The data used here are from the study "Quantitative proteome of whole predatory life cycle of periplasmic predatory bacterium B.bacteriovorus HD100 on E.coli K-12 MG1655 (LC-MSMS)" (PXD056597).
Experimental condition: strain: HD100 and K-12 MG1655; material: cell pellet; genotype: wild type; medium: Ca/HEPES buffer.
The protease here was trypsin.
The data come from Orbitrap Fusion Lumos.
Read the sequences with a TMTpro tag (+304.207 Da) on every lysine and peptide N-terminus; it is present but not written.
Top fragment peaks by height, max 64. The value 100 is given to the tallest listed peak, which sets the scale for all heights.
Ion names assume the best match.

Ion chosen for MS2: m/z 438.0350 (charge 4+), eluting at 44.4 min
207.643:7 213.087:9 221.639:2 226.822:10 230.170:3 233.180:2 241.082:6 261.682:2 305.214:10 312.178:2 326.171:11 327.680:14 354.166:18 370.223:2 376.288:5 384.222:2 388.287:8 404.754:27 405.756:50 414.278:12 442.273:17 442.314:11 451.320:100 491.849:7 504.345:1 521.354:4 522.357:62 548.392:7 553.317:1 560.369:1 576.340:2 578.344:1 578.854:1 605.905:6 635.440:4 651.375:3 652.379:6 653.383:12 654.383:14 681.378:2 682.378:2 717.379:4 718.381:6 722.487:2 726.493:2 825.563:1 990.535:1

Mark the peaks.
y1 +K 451.320
y2++ +K 442.314
y3++ +V 491.849
y4++ +L 548.392
y5++ +D 605.905
b1 +H 442.273
b1++ 221.639
b3++ +PD 327.680
b4++ +L 384.222
a1 414.278
int(PDL) 326.171
tag ion 305.214

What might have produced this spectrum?
HPDLVKK [firm, 99%]